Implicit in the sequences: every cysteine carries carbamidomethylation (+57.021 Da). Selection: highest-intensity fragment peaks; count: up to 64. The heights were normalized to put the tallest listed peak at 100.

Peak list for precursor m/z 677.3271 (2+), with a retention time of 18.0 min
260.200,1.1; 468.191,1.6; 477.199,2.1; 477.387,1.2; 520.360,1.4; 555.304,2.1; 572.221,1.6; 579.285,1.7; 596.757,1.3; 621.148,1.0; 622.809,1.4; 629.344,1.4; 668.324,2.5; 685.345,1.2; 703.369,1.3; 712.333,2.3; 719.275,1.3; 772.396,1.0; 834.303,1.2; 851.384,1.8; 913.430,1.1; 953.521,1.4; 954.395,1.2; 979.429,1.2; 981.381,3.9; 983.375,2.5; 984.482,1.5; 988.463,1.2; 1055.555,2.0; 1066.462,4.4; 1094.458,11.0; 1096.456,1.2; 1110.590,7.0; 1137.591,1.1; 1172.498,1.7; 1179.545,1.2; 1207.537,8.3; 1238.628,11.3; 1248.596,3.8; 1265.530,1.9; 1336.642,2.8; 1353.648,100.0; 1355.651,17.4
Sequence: DEGTCRDFILK
Reliability: almost certain
Calculated monoisotopic mass: 1352.6395 Da | Mass error: +0.1 ppm | Bond coverage: 6 of 10 | Source protein: Collagen alpha-3(VI) chain (COL6A3, P12111) | Residues: 3117-3127 | Taxon: Homo sapiens | Neutral mass: 1352.640 Da
Matched peaks: 260.200 = y2, 668.324 = precursor-H2O(2+), 719.275 = b6, 834.303 = b7, 981.381 = b8, 1066.462 = a9, 1094.458 = b9, 1179.545 = a10, 1207.537 = b10, 1238.628 = y10, 1353.648 = precursor

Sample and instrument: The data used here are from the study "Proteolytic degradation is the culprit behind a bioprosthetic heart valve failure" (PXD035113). Species sampled: Homo sapiens. Digestion: trypsin. Data were collected on maXis.